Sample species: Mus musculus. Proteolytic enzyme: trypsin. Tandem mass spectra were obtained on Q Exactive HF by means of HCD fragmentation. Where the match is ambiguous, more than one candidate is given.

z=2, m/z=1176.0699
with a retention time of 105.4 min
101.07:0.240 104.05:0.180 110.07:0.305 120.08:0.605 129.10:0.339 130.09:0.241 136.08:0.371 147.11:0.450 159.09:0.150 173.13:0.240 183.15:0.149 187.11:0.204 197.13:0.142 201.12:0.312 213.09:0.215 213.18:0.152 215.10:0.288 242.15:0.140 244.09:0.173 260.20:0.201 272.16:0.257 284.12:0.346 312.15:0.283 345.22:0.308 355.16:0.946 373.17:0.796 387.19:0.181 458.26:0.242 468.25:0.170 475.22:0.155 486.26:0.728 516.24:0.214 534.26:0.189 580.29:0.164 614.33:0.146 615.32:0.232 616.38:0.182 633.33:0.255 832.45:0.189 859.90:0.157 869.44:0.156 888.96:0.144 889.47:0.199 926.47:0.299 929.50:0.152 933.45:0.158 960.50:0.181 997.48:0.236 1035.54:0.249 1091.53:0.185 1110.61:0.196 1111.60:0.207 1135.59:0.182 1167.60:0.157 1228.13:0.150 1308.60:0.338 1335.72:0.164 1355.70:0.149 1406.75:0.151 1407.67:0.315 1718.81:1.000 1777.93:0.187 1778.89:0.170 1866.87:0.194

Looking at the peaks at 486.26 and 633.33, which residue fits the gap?
The step is 147.07; phenylalanine (F) has residue mass 147.07 and matches it.

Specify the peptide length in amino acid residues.
21 residues.

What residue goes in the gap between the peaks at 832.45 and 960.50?
The two peaks differ by 128.05; this matches glutamine (Q), residue mass 128.06.

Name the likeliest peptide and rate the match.
* DVSALFPDVVNCMQTDNLELK	high, 99%

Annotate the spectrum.
- y1, 147.11
- y2, 260.20
- y5, 616.38
- y7, 832.45
- y8, 960.50
- y9, 1091.53
- y11, 1308.60
- y12, 1407.67
- y15, 1718.81
- y15²⁺, 859.90
- y16²⁺, 933.45
- b2, 215.10
- b4, 373.17
- b5, 486.26
- b6, 633.33
- y1-H2O, 129.10
- y1-NH3, 130.09
- b3-H2O, 284.12
- b4-H2O, 355.16
- b5-H2O, 468.25
- b6-H2O, 615.32
- b9-H2O, 926.47
- a2, 187.11
- a5, 458.26
- int. PD, 213.09
- int. SAL, 272.16
- int. PDV, 312.15
- immonium Q, 101.07
- immonium M, 104.05
- immonium F, 120.08

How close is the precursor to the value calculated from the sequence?
+2.9 ppm, based on a calculated m/z of 1176.0665.